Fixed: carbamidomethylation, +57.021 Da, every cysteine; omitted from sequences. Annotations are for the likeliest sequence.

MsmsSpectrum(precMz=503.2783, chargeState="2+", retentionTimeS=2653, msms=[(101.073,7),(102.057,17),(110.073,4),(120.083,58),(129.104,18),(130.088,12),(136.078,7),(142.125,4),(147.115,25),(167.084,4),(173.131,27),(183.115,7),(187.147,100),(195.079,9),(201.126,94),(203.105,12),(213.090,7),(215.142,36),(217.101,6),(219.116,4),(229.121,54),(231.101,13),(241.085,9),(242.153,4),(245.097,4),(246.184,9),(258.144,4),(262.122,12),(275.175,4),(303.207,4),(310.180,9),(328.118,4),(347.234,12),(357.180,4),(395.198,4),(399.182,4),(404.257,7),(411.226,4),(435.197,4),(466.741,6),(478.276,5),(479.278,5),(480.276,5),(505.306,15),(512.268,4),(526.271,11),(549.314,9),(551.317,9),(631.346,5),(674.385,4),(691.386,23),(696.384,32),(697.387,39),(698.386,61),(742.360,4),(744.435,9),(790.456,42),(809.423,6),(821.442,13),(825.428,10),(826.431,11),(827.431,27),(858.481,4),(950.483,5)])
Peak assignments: 101.073 imm Q; 120.083 imm F; 129.104 y1-H2O; 130.088 y1-NH3; 147.115 y1; 245.097 b2-NH3; 262.122 b2; 275.175 y2; 631.346 y5; 744.435 y6; 858.481 y7
Suggested sequence: FNLQDIQK
Confidence: 0.90
PTMs: none
Elemental formula: C45H72N12O14
Precursor mass error: +12.9 ppm
Intensity explained: 16%
Backbone bonds with an ion: 5 of 7
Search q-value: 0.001
Protein's organism: Carnobacterium maltaromaticum
Observed mass: 1004.542 Da
Residues the ladder does not order: Q4-I6
Probably mixed in: TIVWTTGVK/2 at m/z 502.80, with 215.142 b2; 246.184 y2; 303.207 y3; 404.257 y4; 505.306 y5; 691.386 y6; 790.456 y7

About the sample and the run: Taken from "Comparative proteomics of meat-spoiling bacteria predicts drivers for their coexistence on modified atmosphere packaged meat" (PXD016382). Sample conditions: material: bacterial cells; medium: meat simulation medium; time: exponential growth phase. Cleavage enzyme: trypsin. Spectra were recorded on Q Exactive HF-X using HCD fragmentation.